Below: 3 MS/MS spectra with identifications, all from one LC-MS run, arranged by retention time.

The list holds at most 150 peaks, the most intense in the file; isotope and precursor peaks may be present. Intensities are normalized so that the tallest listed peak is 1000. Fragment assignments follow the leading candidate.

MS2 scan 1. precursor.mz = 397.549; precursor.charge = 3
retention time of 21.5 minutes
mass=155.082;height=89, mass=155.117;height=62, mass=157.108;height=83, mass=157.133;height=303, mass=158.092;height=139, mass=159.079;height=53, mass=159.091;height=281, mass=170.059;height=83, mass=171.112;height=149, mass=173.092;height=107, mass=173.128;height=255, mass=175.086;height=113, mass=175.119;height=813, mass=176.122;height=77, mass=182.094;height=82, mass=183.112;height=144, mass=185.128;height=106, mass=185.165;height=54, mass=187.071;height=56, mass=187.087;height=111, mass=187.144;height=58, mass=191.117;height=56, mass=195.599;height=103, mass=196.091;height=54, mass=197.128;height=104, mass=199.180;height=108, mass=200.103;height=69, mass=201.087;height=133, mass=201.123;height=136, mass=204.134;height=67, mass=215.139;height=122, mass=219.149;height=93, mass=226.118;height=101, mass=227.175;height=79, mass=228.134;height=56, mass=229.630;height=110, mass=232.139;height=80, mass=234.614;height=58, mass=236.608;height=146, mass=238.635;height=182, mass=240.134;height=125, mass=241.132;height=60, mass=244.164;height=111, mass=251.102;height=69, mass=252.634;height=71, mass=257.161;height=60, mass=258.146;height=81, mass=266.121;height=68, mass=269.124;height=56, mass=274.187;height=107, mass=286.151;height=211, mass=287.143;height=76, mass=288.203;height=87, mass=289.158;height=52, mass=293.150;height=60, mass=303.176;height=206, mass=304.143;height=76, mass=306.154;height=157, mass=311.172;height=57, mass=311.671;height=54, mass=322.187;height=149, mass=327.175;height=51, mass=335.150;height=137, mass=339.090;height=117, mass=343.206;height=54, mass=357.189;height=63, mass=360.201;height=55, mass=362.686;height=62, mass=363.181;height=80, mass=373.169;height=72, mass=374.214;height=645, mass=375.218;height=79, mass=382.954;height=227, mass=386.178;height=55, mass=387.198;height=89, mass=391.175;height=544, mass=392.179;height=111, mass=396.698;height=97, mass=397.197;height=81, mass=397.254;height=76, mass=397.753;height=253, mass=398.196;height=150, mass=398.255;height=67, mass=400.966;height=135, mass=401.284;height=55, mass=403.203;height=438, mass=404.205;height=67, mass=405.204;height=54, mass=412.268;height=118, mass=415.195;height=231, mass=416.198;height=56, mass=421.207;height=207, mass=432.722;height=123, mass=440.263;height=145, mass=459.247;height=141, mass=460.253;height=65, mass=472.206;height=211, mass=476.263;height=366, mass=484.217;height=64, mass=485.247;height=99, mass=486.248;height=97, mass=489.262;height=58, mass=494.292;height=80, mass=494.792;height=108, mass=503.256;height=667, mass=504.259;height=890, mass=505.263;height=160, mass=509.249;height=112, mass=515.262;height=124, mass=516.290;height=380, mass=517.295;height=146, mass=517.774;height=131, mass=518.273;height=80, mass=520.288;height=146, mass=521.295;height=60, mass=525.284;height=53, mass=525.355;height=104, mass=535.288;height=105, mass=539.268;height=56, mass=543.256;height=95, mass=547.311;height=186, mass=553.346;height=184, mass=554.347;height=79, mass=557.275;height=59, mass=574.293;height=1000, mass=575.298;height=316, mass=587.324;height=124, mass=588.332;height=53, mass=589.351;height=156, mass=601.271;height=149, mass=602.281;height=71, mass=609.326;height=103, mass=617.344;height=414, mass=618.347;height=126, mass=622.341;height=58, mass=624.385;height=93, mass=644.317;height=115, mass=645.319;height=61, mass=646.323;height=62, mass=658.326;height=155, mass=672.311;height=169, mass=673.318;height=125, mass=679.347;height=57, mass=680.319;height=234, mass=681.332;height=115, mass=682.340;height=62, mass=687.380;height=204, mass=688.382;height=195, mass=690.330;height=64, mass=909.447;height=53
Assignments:
  175.119 y1 +R
  303.176 y2 +Q
  374.214 y3 +A
  503.256 y4 +E
  574.293 y5 +A
  687.380 y6 +L
  304.143 b2 +RM(+15.99)
  391.175 b3 +S
  196.091 b3(2+)
  504.259 b4 +L
  252.634 b4(2+)
  617.344 b5 +L
  157.108 y1-18
  158.092 y1-17
  286.151 y2-17
  357.189 y3-17
  485.247 y4-18
  327.175 b3-64
  373.169 b3-18
  187.087 b3-18(2+)
  440.263 b4-64
  553.346 b5-64
  624.385 b6-64
  363.181 a3
  476.263 a4
  589.351 a5
  176.122 y1 isotope
  375.218 y3 isotope
  392.179 b3 isotope
  505.263 b4 isotope
  554.347 b5-64 isotope
  575.298 y5 isotope
  618.347 b5 isotope
Likeliest peptide: RM(+15.99)SLLAEAQR
Estimated probability: 0.99
Other possibilities: none found
Formula: C48H87N17O16S
Order not shown by the fragments: R1-M2

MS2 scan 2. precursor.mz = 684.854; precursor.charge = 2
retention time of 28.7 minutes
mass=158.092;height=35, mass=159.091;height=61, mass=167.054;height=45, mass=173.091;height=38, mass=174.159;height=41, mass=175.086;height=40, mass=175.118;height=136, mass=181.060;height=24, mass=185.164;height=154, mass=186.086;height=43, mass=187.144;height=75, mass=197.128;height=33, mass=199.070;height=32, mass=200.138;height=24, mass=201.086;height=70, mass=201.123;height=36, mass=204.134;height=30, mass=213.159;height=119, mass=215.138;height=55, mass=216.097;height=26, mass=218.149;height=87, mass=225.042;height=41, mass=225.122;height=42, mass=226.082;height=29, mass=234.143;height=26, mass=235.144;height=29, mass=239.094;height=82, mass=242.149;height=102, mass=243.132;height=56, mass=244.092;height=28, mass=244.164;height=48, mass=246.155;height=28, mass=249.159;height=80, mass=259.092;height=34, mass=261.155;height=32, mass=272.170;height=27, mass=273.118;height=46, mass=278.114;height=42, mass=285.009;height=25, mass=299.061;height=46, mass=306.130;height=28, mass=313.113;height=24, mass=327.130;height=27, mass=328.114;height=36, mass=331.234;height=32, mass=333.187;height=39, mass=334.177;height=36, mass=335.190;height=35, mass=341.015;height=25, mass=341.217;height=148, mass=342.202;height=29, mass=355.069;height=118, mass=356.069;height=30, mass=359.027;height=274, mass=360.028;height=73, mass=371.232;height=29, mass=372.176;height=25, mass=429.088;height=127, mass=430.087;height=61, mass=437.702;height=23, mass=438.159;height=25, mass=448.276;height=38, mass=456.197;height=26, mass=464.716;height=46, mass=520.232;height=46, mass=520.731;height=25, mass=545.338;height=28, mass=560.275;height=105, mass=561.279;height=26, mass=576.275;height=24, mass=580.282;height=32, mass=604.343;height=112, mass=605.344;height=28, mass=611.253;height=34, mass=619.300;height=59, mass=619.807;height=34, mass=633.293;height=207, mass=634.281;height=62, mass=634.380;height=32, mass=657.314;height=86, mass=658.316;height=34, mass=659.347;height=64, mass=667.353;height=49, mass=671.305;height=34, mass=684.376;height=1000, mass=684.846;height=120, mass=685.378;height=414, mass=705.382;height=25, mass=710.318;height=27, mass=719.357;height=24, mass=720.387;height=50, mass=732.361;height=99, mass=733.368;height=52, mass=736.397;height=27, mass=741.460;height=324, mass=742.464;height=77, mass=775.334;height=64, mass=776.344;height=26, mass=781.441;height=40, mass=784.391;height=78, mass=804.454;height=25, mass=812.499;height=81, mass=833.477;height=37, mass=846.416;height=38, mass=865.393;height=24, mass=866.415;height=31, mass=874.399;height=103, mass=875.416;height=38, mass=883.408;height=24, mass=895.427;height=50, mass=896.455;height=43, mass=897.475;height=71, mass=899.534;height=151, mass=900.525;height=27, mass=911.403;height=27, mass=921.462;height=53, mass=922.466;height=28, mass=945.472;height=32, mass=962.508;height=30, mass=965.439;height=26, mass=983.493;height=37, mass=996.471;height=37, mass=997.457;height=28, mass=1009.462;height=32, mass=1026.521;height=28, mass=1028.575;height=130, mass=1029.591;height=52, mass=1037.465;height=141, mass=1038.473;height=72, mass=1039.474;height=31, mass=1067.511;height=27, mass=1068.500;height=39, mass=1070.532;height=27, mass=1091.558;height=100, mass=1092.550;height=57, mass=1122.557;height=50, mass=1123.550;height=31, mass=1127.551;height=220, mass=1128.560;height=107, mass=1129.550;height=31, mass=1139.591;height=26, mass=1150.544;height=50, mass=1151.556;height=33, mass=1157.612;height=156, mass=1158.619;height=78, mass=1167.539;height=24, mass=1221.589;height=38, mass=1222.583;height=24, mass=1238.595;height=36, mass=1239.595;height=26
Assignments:
  234.143 y2 +SK
  335.190 y3 +T
  448.276 y4 +L
  634.380 y6 +SV
  781.441 y7 +F
  896.455 y8 +D
  983.493 y9 +S
  1070.532 y10 +S
  1127.551 y11 +G
  242.149 b2 +IQ
  1238.595 y12-17
  619.300 y12-18(2+)
  225.122 b2-17
  456.197 b5-17
  684.846 precursor(2+)
  619.807 y12-18(2+) isotope
  1128.560 y11 isotope
  1239.595 y12-17 isotope
Likeliest peptide: IQGSSDFSVLTSK
Estimated probability: 0.90
Other possibilities: none found
Formula: C59H97N15O22
Order not shown by the fragments: I1-Q2, S8-V9, S12-K13

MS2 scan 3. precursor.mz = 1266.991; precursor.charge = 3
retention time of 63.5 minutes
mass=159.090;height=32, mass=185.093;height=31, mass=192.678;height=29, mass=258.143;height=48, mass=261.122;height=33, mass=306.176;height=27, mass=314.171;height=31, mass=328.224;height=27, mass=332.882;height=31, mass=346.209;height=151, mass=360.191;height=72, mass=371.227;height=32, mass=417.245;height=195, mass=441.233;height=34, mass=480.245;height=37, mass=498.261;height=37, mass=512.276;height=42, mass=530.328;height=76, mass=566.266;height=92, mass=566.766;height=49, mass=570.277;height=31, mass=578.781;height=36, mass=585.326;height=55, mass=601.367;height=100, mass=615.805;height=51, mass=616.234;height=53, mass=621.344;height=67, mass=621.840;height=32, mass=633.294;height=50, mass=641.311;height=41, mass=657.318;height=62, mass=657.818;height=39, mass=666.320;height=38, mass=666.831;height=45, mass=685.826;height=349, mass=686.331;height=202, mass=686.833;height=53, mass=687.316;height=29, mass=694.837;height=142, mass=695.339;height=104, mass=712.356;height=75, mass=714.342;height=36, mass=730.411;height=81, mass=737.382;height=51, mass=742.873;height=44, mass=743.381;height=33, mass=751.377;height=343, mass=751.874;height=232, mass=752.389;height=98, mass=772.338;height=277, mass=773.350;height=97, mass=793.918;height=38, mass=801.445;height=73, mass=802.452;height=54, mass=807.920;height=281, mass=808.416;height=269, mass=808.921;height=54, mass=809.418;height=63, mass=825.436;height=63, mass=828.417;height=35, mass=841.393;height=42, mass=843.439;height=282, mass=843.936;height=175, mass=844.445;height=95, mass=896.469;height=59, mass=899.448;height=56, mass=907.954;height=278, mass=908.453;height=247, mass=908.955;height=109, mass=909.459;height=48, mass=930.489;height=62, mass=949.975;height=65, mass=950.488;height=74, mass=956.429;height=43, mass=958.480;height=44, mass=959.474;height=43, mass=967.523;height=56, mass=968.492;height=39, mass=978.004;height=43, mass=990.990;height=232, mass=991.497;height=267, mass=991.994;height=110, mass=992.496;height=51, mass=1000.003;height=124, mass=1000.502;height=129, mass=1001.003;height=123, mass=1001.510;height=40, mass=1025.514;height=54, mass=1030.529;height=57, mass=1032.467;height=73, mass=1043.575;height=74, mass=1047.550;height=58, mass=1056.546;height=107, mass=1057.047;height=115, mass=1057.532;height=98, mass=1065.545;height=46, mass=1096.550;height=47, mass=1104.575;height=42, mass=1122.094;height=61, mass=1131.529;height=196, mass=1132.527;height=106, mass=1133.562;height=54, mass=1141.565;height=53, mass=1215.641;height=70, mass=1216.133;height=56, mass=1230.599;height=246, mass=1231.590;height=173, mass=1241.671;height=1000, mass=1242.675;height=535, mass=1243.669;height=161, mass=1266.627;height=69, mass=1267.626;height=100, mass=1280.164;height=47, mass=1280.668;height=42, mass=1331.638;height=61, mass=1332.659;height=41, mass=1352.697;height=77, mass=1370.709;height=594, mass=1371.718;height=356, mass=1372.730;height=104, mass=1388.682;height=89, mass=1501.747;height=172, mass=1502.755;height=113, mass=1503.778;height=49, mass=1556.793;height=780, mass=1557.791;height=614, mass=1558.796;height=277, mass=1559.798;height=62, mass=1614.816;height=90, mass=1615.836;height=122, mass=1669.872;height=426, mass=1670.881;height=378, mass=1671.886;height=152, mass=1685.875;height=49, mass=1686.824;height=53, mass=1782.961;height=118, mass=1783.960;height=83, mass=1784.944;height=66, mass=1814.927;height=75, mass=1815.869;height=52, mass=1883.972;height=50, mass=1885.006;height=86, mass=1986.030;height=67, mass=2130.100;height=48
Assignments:
  346.209 y3 +AQK
  417.245 y4 +A
  530.328 y5 +L
  601.367 y6 +A
  730.411 y7 +E
  801.445 y8 +A
  930.489 y9 +E
  1043.575 y10 +L
  1241.671 y12 +PT
  621.344 y12(2+)
  1370.709 y13 +E
  1556.793 y14 +W
  1669.872 y15 +L
  1782.961 y16 +I
  657.318 b6
  772.338 b7 +D
  1032.467 b9 +PY
  1131.529 b10 +V
  566.266 b10(2+)
  1230.599 b11 +V
  615.805 b11(2+)
  1331.638 b12 +T
  666.320 b12(2+)
  1388.682 b13 +G
  694.837 b13(2+)
  1501.747 b14 +L
  751.377 b14(2+)
  1614.816 b15 +L
  807.920 b15(2+)
  1685.875 b16 +A
  843.439 b16(2+)
  1814.927 b17 +E
  907.954 b17(2+)
  958.480 b18(2+) +T
  2130.100 b20 +TI
  1065.545 b20(2+)
  1122.094 b21(2+) +L
  258.143 y2-17
  1352.697 y13-18
  685.826 b13-18(2+)
  742.873 b14-17(2+)
  899.448 b17-17(2+)
  949.975 b18-17(2+)
  1000.003 b19-18(2+)
  1056.546 b20-18(2+)
  261.122 internal PY
  314.171 internal LAE
  328.224 internal TIL
  360.191 internal PYV
  371.227 internal VTGL
  441.233 internal EPTL
  641.311 internal PTLEAE
  159.090 immonium W
  566.766 b10(2+) isotope
  621.840 y12(2+) isotope
  686.331 b13-18(2+) isotope
  686.833 b13-18(2+) 2nd isotope
  695.339 b13(2+) isotope
  743.381 b14-17(2+) isotope
  751.874 b14(2+) isotope
  802.452 y8 isotope
  808.416 b15(2+) isotope
  808.921 b15(2+) 2nd isotope
  809.418 b15(2+) 3rd isotope
  843.936 b16(2+) isotope
  844.445 b16(2+) 2nd isotope
  908.453 b17(2+) isotope
  908.955 b17(2+) 2nd isotope
  909.459 b17(2+) 3rd isotope
  1000.502 b19-18(2+) isotope
  1001.003 b19-18(2+) 2nd isotope
  1001.510 b19-18(2+) 3rd isotope
  1057.047 b20-18(2+) isotope
  1132.527 b10 isotope
  1242.675 y12 isotope
  1243.669 y12 2nd isotope
  1371.718 y13 isotope
  1372.730 y13 2nd isotope
  1502.755 b14 isotope
  1557.791 y14 isotope
  1558.796 y14 2nd isotope
  1559.798 y14 3rd isotope
  1670.881 y15 isotope
  1671.886 y15 2nd isotope
  1783.960 y16 isotope
Likeliest peptide: RPASNMDPYVVTGLLAETTILWEPTLEAEALAAQK
Estimated probability: 0.99
Other possibilities: none found
Formula: C170H272N42O54S
Order not shown by the fragments: R1-M6, P8-Y9, P24-T25, A33-K35

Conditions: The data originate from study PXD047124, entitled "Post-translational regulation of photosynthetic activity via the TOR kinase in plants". The origin of the sample is Nicotiana benthamiana. The study asks how TOR kinase regulates the chloroplast ppGpp synthase RSH3. Proteomic runs in Nicotiana benthamiana leaves test proximity labelling of proteins by TurboID-LST8 against a TurboID-YFP control (with or without co-expressed RSH3-GFP, 30 min or 2 h biotin). They also map phosphosites on immunoprecipitated RSH3 N-terminal region-GFP after TOR inhibition with AZD-8055 or a mock control. Experimental condition: material: leaf; treatment: biotin labelling; time: 2 h; extract: streptavidin enrichment of biotinylated proteins. Digested with trypsin. Fragmentation: HCD; instrument: Q Exactive.